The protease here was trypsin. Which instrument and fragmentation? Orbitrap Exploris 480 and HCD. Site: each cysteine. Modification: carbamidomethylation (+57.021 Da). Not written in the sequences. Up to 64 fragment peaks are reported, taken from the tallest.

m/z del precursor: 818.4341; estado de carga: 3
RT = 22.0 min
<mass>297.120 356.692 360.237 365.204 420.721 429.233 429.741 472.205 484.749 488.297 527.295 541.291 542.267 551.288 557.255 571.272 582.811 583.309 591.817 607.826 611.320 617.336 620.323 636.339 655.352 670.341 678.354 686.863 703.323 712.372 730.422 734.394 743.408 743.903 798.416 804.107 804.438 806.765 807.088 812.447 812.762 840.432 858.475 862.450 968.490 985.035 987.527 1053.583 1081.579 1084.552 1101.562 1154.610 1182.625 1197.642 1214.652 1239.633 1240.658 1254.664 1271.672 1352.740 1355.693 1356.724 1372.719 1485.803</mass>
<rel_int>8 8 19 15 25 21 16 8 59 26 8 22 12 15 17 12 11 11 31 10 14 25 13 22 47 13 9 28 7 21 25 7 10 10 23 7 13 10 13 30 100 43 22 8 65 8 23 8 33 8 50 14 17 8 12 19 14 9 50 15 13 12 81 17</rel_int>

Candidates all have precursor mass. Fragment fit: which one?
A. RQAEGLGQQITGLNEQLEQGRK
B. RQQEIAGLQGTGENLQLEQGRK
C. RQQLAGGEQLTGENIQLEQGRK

Candidate A. Looking at matched b and y ions, we get 35 for A, 22 for B and 26 for C.

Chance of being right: 0.99
What each peak is: precursor-NH3^3+ at 812.762, y12 at 1372.719, b9 at 968.490, b9^2+ at 484.749, y11 at 1271.672, y9 at 1101.562, b6 at 655.352, b8 at 840.432, b10 at 1081.579, b11^2+ at 591.817, y12^2+ at 686.863, y4 at 488.297, b8^2+ at 420.721, y6 at 730.422, y5 at 617.336, y8 at 987.527, b15^2+ at 798.416, y7 at 858.475, y11^2+ at 636.339, b10^2+ at 541.291, b7 at 712.372, b12 at 1239.633, y3 at 360.237, b11 at 1182.625, y13 at 1485.803, y7^2+ at 429.741, y9^2+ at 551.288, b13 at 1352.740, b12-H2O^2+ at 611.320, y12-NH3 at 1355.693, b12^2+ at 620.323, y10 at 1214.652, b5 at 542.267, b11-NH3^2+ at 583.309, b11-H2O^2+ at 582.811, y10^2+ at 607.826, y13^2+ isotope at 743.903, y13^2+ at 743.408, y11-NH3 at 1254.664, y12-NH3^2+ at 678.354, b7^2+ at 356.692, y9-NH3 at 1084.552, y18^2+ at 985.035, b16^2+ at 862.450, y10-NH3 at 1197.642, a10 at 1053.583, y13-H2O^2+ at 734.394